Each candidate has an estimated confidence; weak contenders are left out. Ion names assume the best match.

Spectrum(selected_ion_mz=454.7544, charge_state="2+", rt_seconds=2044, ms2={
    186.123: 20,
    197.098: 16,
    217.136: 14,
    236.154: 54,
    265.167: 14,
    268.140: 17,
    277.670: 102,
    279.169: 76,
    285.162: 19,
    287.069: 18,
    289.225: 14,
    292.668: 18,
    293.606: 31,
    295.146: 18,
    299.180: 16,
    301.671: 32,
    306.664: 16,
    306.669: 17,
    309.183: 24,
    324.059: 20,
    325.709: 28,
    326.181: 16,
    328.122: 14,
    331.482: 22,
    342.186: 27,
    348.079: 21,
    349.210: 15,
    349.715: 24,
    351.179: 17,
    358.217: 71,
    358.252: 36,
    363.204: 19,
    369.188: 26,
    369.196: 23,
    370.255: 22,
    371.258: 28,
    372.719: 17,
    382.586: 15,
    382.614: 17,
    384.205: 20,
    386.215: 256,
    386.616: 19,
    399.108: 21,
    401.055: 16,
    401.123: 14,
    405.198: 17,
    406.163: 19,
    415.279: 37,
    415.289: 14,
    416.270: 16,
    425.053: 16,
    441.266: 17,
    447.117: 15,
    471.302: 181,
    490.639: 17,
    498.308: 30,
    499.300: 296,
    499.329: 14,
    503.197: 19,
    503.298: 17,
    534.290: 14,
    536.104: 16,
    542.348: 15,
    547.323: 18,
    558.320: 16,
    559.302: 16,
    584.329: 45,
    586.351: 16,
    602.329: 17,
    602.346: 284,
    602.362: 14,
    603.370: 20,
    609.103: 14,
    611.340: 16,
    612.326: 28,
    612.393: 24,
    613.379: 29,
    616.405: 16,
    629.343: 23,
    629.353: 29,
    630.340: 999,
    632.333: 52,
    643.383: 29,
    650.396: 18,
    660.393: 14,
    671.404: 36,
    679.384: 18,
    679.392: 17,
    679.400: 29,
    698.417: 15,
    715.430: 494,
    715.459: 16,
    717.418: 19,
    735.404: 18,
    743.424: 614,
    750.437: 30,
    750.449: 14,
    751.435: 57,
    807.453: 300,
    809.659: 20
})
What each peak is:
| m/z | ion |
|---|---|
| 279.17 | y2 +LF |
| 679.39 | y5 +RIM |
| 750.44 | y6 +A |
| 807.45 | y7 +G |
| 386.22 | b4 |
| 499.30 | b5 +I |
| 630.34 | b6 +M |
| 743.42 | b7 +L |
| 369.19 | b4-NH3 |
| 612.33 | b6-H2O |
| 306.67 | b6-H2O^2 |
| 363.20 | b7-H2O^2 |
| 471.30 | a5 |
| 602.35 | a6 |
| 715.43 | a7 |
| 358.22 | int IML |
Shortlist:
1) TGARIMLF - very high
Modified residues: none | Chemical formula: C41H69N11O10S | Precursor error: -0.8 ppm | Intensity explained: 67% | Bond coverage: 7 of 7 | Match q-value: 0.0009 | From protein: Protein transport protein Sec23B (Sec23b, Q9D662) | Position in protein: 284-291 | Taxon: Mus musculus | Order taken from the database: none

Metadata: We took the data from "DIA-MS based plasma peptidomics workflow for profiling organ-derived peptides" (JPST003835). Sample species: Mus musculus. Experimental condition: material: plasma; extract: endogenous peptide extract. Protease treatment was omitted before the peptides were measured. The instrument in this experiment was timsTOF HT.